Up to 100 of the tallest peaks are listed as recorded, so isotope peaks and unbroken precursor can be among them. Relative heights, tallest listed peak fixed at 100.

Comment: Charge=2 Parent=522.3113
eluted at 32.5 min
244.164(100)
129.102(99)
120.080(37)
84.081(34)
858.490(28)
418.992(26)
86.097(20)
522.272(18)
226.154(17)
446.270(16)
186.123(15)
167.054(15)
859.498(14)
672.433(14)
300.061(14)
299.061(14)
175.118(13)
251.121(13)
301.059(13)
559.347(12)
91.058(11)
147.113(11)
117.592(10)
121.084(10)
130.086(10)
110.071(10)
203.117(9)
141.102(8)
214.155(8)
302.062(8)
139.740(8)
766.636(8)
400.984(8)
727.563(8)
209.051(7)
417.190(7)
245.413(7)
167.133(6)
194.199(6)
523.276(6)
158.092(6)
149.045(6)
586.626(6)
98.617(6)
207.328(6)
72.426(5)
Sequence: GKGELLASLR (confident, 99%)
Modifications: none; Chemical formula: C45H82N14O14; Calculated mass: 1042.6135 Da; Precursor error: -5.2 ppm; Cleavages seen: 5 of 9; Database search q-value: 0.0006; Measured neutral mass: 1042.608 Da; Order not fixed by the main ion series: G1-K2, G3-E4, A7-L9
Peaks accounted for: 175.118 y1, 446.270 y4, 559.347 y5, 672.433 y6, 858.490 y8, 186.123 b2, 158.092 y1-NH3, 84.081 immonium K-NH3, 86.097 immonium L/I, 859.498 y8 13C

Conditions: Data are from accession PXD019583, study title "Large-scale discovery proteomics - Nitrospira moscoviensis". Sample organism: Nitrospira moscoviensis. Protease used: trypsin. The data come from Q Exactive.